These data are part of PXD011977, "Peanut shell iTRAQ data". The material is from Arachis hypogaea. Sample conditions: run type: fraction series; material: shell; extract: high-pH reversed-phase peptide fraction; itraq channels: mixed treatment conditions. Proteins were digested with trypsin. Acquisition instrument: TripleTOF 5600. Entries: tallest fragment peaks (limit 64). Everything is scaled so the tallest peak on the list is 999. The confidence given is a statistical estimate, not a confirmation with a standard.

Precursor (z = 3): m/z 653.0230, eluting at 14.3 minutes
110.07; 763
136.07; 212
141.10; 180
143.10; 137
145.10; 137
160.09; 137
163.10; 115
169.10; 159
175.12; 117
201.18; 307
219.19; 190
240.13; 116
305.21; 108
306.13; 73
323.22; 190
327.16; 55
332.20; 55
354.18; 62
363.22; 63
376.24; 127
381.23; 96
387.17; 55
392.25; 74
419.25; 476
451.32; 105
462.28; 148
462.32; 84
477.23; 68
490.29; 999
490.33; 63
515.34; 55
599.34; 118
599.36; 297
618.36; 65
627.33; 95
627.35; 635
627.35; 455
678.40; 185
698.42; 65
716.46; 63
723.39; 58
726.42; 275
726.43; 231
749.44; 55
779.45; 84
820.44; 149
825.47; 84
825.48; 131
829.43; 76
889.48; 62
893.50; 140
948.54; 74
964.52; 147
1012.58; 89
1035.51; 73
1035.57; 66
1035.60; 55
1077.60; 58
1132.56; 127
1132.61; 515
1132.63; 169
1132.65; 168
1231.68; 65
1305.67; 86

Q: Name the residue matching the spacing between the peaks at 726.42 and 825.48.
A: Difference 99.06, in line with valine (V) (residue mass 99.07).

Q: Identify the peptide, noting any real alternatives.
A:
1) [+304.2054]-NAHVVPAANTYVQIR (confidence 0.99)

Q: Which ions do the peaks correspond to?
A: imm(H) 110.07, imm(Y) 136.07, int(PA-CO) 141.10, int(PA) 169.10, y1+ 175.12, int(PAA) 240.13, intact tag 305.21, int(PAAN) 354.18, b1+ 419.25, b2+ 490.29, y4+ 515.34, a3+ 599.36, b3+ 627.35, y5+ 678.40, b4+ 726.42, y6+ 779.45, b5+ 825.48, y7+ 893.50, y8+ 964.52, y9+ 1035.57, y10+ 1132.61, y11+ 1231.68